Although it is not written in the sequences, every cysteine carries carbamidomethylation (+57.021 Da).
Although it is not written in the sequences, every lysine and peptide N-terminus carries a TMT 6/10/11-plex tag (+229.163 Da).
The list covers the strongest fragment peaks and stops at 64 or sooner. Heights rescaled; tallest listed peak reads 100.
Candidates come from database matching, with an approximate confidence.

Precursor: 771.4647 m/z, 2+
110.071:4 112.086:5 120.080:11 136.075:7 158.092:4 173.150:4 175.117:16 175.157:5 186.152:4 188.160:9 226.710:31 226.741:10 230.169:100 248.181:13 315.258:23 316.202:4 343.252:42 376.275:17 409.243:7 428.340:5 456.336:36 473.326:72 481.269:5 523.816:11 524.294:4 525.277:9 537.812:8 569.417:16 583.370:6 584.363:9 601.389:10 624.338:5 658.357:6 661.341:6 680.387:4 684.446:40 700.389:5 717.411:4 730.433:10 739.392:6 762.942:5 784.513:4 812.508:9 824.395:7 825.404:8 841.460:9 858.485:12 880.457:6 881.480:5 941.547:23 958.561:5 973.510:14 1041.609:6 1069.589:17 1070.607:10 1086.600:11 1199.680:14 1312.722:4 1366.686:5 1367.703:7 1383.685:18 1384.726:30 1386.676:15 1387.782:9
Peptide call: IIIDQEQPK (prob. 99%)
Modifications: only the fixed ones | Error: -5.3 ppm | Bond coverage: 8 of 8 | Order taken from the database: none
Identified fragments:
* 230.169 = tag ion
* 315.258 = a1+
* 343.252 = b1+
* 376.275 = y1+
* 428.340 = a2+
* 456.336 = b2+
* 473.326 = y2+
* 569.417 = b3+
* 583.370 = y3-H2O+
* 584.363 = y3-NH3+
* 601.389 = y3+
* 684.446 = b4+
* 730.433 = y4+
* 784.513 = a5+
* 812.508 = b5+
* 841.460 = y5-NH3+
* 858.485 = y5+
* 941.547 = b6+
* 973.510 = y6+
* 1086.600 = y7+
* 1199.680 = y8+

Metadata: The material is from Arabidopsis thaliana. Experimental condition: material: whole seedlings. Proteolysis was carried out with trypsin. Instrument used: Q Exactive. Fragmentation used: HCD.